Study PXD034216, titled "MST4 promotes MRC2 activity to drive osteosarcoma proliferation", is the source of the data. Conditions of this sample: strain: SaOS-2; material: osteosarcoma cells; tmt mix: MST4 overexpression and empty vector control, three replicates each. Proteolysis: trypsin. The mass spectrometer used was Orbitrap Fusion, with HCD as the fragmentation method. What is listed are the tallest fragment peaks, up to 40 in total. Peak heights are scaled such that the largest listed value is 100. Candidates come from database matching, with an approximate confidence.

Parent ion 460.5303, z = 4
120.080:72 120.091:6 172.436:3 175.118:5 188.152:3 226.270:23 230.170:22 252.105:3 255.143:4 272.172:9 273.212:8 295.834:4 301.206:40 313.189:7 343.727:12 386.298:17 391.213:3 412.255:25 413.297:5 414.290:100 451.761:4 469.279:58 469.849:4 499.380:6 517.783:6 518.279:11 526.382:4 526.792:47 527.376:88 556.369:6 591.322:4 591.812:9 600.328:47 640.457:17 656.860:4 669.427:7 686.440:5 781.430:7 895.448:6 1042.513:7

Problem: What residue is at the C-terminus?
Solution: Arginine [R].

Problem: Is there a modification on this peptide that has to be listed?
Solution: Yes (a TMT 6/10/11-plex tag on the N-terminus, deamidation on N6 and a TMT 6/10/11-plex tag on K10).

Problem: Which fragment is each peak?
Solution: 175.12: y1 +R, 272.17: y2 +P, 686.44: y4 +GK(tmt), 343.73: y4²⁺, 412.26: y5²⁺ +H, 469.28: y6²⁺ +N, 313.19: y6³⁺, 526.79: y7²⁺ +N(deam), 600.33: y8²⁺ +F, 656.86: y9²⁺ +I, 301.21: b1 +(tmt)-A, 414.29: b2 +I, 527.38: b3 +L, 640.46: b4 +I, 255.14: y2-NH3, 669.43: y4-NH3, 518.28: y7-NH3²⁺, 591.81: y8-NH3²⁺, 273.21: a1, 386.30: a2, 499.38: a3, 120.08: immonium F, 230.17: tag ion

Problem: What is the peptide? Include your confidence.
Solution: (tmt)-AILIFN(deam)NHGK(tmt)PR
ID confidence: 90%
Runners-up: (tmt)-AILIFNN(deam)HGK(tmt)PR (5%)

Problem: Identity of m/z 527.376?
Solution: For m/z 527.376, the assignment is b3: the first 3 residues (AIL), charge 1+.